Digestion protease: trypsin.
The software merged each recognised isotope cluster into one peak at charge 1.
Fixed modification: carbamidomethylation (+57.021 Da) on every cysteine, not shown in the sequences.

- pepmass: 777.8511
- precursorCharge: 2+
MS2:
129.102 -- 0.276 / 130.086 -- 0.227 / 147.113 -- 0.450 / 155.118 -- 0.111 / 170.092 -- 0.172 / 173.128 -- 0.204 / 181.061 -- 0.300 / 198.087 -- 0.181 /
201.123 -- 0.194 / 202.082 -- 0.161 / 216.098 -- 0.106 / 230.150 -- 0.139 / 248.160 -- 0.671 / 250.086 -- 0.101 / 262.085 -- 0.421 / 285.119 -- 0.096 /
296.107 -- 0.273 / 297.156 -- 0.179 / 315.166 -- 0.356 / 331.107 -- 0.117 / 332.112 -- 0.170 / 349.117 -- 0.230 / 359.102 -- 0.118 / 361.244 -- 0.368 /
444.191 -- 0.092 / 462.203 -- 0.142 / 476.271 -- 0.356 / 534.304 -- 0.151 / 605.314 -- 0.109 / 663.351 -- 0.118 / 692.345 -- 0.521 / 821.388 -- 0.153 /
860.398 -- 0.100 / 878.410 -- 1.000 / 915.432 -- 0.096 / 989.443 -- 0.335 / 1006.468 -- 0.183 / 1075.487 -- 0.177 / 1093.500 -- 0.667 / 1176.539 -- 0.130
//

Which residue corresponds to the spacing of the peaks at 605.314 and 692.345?
The match is serine (S): gap 87.031, residue mass 87.032.

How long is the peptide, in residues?
A total of 14 residues.

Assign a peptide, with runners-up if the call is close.
LSNM[+15.9949]SQGESEDLTK
Probability correct: 0.99

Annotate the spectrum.
878.410	y8
248.160	y2
1093.500	y10
692.345	y6
147.113	y1
262.085	internal NM[+15.9949]
361.244	y3
315.166	b3
476.271	y4
989.443	y9-NH3
129.102	y1-H2O
349.117	internal SNM[+15.9949]
130.086	y1-NH3
173.128	a2
201.123	b2
1006.468	y9
198.087	internal SQ-H2O
297.156	b3-H2O
1075.487	y10-H2O
202.082	internal SN
821.388	y7
462.203	b4
230.150	y2-H2O
1176.539	y11-CH4SO
331.107	internal SNM[+15.9949]-H2O
605.314	y5
216.098	internal SQ
860.398	y8-H2O
444.191	b4-H2O